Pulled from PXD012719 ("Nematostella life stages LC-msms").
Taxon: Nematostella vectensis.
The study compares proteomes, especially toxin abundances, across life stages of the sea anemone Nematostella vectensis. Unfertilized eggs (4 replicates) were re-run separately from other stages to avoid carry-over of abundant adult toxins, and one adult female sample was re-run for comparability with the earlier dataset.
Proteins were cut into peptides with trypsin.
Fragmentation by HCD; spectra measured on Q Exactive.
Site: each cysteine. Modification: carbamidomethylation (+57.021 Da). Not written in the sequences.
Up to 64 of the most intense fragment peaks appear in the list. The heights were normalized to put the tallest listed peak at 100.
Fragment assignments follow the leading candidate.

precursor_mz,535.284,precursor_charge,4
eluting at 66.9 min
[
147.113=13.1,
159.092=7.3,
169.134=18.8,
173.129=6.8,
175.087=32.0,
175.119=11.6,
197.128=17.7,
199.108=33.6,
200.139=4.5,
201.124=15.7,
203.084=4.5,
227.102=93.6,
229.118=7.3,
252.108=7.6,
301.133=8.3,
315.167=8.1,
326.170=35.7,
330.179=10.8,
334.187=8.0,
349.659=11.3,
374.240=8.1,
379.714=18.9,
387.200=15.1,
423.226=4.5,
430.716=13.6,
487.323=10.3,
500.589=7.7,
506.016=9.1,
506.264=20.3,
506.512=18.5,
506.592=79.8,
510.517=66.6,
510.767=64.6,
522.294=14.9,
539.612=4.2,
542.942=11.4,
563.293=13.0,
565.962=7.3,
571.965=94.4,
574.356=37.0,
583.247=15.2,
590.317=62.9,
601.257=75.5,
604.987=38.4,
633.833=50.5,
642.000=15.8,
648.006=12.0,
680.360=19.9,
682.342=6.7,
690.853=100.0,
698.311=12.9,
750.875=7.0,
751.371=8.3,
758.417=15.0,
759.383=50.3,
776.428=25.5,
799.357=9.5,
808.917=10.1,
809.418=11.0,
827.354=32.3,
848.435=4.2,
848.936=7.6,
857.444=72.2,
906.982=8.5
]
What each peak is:
y1 +R 175.119
y5 563.293
y10^2+ 590.317
y11^2+ +S 633.833
y12^2+ +N 690.853
y13^2+ +H 759.383
y13^3+ 506.592
y14^2+ +V 808.917
y14^3+ 539.612
y15^2+ +P 857.444
y15^3+ 571.965
y16^2+ +V 906.982
y16^3+ 604.987
y17^3+ +E 648.006
y18^3+ +P 680.360
y18^4+ 510.517
b2 +VP 197.128
b3 +E 326.170
b5 +VP 522.294
b7 +VH 758.417
b7^2+ 379.714
y12-17^2+ 682.342
y13-17^2+ 750.875
y15-18^2+ 848.435
y15-17^2+ 848.936
a2 169.134
int PE-28 199.108
int EV-28 201.124
int PE 227.102
int EV 229.118
int HN 252.108
int PVH 334.187
int PEVP 423.226
y18^4+ 13C 510.767
y13-17^2+ 13C 751.371
y14^2+ 13C 809.418
Peptide candidates:
1) VPEVPVHNSPSYIRPSGFR | 99%
Modifications: none; Intensity explained: 71%; Organism: Nematostella vectensis; Measured neutral mass: 2137.107 Da; Residues whose order the peaks leave open: P10-R14, P15-F18